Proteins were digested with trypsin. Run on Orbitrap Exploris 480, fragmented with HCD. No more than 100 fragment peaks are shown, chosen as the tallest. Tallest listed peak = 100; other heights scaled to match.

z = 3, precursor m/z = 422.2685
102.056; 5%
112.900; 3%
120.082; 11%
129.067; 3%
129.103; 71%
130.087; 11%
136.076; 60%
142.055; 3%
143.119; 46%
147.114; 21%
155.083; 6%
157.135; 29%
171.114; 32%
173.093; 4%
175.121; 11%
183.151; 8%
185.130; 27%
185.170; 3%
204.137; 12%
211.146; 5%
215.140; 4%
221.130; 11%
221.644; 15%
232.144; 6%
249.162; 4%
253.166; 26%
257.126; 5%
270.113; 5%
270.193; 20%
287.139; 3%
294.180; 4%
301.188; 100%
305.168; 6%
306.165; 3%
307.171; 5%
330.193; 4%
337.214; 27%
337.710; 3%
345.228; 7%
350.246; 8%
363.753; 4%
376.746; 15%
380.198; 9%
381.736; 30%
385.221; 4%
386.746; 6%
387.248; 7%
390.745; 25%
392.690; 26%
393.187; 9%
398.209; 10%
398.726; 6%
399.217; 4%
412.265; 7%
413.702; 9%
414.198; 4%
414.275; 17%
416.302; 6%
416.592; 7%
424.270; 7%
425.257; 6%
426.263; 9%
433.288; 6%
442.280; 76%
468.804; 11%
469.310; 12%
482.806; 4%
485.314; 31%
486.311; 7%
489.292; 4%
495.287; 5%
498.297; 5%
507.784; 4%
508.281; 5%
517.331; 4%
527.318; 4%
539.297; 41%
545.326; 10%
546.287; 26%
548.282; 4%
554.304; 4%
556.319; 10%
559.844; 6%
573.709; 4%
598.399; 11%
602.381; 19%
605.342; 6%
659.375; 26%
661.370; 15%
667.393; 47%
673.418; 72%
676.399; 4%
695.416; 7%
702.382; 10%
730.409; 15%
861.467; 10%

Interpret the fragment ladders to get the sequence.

Precursor m/z 422.2685 at 3+ works out to 1263.784 Da neutral mass.

From a start of water plus a proton (19.018), the y ions read from the C-terminal end:
y1 147.114: +128.096 = K
y2 204.137: +57.023 = G
y3 301.188: +97.051 = P
y4 414.275: +113.087 = L/I
y5 485.314: +71.039 = A
y6 598.399: +113.085 = L/I
Step from the final y ion to the whole peptide (MH+): 666.39 = an open gap

Beginning at a proton (1.007), read the b ions from the N-terminus:
b2 270.193: +269.186 = possibly L/I + R
b4 424.270: +154.077 = possibly G + P
b5 539.297: +115.027 = D
b6 667.393: +128.096 = K

Together the steps give <269.186><154.077>DKLALPGK, with each open stretch written as its mass. I and L are not distinguished.

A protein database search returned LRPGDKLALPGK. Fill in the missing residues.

269.186 = LR (calculated 269.185)
154.077 = PG (calculated 154.074)
Calculated mass 1263.766 Da; observed 1263.784 Da.

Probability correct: 90%
Assignments:
- 129.103: y1-18
- 130.087: y1-17
- 147.114: y1
- 175.121: b3-18^2
- 204.137: y2
- 253.166: b2-17
- 270.113: internal PGD
- 270.193: b2
- 301.188: y3
- 363.753: y7^2
- 381.736: b7-18^2
- 390.745: b7^2
- 398.209: internal PGDK
- 412.265: y8-18^2
- 414.275: y4
- 416.592: precursor-17^3
- 424.270: b4
- 426.263: b8^2
- 482.806: b9^2
- 485.314: y5
- 489.292: y10-18^2
- 498.297: y10^2
- 539.297: b5
- 559.844: b11^2
- 598.399: y6
- 667.393: b6
Probably mixed in: LYKGQAYPLGR (3+, m/z 422.57): y2 232.144, y3 345.228, y4 442.280, b6 661.370, y8 861.467